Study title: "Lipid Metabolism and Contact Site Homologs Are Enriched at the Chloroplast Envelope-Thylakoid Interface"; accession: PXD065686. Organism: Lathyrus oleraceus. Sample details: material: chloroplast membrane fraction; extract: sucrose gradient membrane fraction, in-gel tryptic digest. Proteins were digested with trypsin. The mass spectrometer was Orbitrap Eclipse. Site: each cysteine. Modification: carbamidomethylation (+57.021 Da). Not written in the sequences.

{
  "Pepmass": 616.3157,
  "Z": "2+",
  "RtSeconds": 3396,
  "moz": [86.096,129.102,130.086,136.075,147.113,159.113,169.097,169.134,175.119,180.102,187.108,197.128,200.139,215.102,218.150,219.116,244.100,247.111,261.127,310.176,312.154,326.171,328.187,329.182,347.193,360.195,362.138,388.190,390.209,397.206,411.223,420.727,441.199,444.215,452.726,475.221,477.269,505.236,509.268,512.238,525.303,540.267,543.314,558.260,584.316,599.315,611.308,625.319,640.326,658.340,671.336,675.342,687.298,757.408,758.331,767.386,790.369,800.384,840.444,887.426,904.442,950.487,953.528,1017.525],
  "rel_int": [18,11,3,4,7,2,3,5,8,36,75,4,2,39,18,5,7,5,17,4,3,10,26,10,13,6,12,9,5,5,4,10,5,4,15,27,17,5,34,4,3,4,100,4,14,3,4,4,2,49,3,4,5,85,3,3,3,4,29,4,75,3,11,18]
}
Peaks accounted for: 86.096 [immonium L/I] | 129.102 [y1-H2O] | 130.086 [y1-NH3] | 147.113 [y1] | 169.134 [int(PV-CO)] | 187.108 [a2] | 197.128 [int(PV)] | 200.139 [y2-H2O] | 215.102 [b2] | 218.150 [y2] | 219.116 [int(M[Oxidation]V-CO)] | 247.111 [int(M[Oxidation]V)] | 261.127 [int(IM[Oxidation])] | 310.176 [b3-H2O] | 312.154 [int(VDP)] | 326.171 [int(PVE)] | 328.187 [b3] | 329.182 [y3-H2O] | 347.193 [y3] | 360.195 [int(VIM[Oxidation])] | 362.138 [int(M[Oxidation]VD)] | 397.206 [int(PVEA)] | 411.223 [b4-CH4SO] | 420.727 [y8-CH4SO²⁺] | 441.199 [int(DPVE)] | 444.215 [y8-NH3²⁺] | 452.726 [y8²⁺] | 475.221 [b4] | 477.269 [y9-CH4SO²⁺] | 509.268 [y9²⁺] | 525.303 [y5-H2O] | 543.314 [y5] | 584.316 [precursor-CH4SO²⁺] | 625.319 [b6-CH4SO] | 640.326 [y6-H2O] | 658.340 [y6] | 757.408 [y7] | 840.444 [y8-CH4SO] | 887.426 [y8-NH3] | 904.442 [y8] | 950.487 [b9-CH4SO] | 953.528 [y9-CH4SO] | 1017.525 [y9]
Hits:
1. DVIM[Oxidation]VDPVEAK | confident
PTMs: oxidation on M4
Elemental formula: C53H90N12O19S
Mass error: +0.2 ppm
Matched intensity: 87%
Cleavages seen: 8 of 10
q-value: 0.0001
From protein: Uncharacterized protein (KIW84_040359, A0A9D4X7B5)
Order not fixed by the main ion series: D1-V2, P7-V8